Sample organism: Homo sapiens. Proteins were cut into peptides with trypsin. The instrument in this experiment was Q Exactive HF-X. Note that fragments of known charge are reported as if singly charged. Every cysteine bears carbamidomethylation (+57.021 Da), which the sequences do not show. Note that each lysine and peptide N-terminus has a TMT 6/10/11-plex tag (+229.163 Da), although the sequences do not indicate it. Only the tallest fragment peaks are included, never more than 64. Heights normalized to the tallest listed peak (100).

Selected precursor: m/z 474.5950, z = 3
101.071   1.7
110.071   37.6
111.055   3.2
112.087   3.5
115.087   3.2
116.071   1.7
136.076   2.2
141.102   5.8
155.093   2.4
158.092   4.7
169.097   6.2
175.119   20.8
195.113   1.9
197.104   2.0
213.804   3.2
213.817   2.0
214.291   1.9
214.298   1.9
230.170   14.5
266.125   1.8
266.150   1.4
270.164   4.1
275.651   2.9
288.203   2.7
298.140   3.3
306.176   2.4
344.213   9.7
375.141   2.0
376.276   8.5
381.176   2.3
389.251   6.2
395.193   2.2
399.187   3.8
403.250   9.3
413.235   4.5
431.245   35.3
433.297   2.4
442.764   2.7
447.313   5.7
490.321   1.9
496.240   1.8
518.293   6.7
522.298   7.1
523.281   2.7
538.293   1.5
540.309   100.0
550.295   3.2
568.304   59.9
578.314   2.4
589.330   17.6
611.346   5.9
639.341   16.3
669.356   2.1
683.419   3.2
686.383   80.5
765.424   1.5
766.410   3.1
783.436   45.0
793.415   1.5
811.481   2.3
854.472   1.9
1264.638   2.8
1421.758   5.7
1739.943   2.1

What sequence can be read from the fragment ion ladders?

The precursor m/z of 474.5950 at charge 3+ translates to a neutral mass of 1420.763 Da.

Stepping through the y ions from the C-terminus, beginning from water plus a proton (19.018):
y1 175.119: +156.101 = R
y2 288.203: +113.084 = L/I
y3 389.251: +101.048 = T
y4 518.293: +129.042 = E
y5 589.330: +71.037 = A
y6 686.383: +97.053 = P
y7 783.436: +97.053 = P
y8 854.472: +71.036 = A
From the final y ion to the whole peptide (MH+): 567.30 = an unread stretch

b ions read from the N-terminal end; the starting point is a proton (1.007):
b1 344.213: +343.206 = N with the terminal +229.16
b2 431.245: +87.032 = S
b3 568.304: +137.059 = H
b4 639.341: +71.037 = A

The match is NSHAPPAETIR (calculated mass 1420.763 Da). Caveat: nothing in these steps tells L from I.

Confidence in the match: firm, 99%
Peak labels: 110.071 is immonium H, 112.087 is immonium R-NH3, 141.102 is internal AP-CO, 158.092 is y1-NH3, 169.097 is internal AP, 175.119 is y1, 195.113 is internal PP, 230.170 is cleaved tag, 266.150 is internal APP, 275.651 is b3-H2O^2, 288.203 is y2, 298.140 is internal PAE, 344.213 is b1, 389.251 is y3, 395.193 is internal PPAE, 399.187 is internal PAET, 403.250 is a2, 413.235 is b2-H2O, 431.245 is b2, 496.240 is internal PPAET, 518.293 is y4, 540.309 is a3, 550.295 is b3-H2O, 568.304 is b3, 589.330 is y5, 611.346 is a4, 639.341 is b4, 669.356 is y6-NH3, 686.383 is y6, 765.424 is y7-H2O, 766.410 is y7-NH3, 783.436 is y7, 854.472 is y8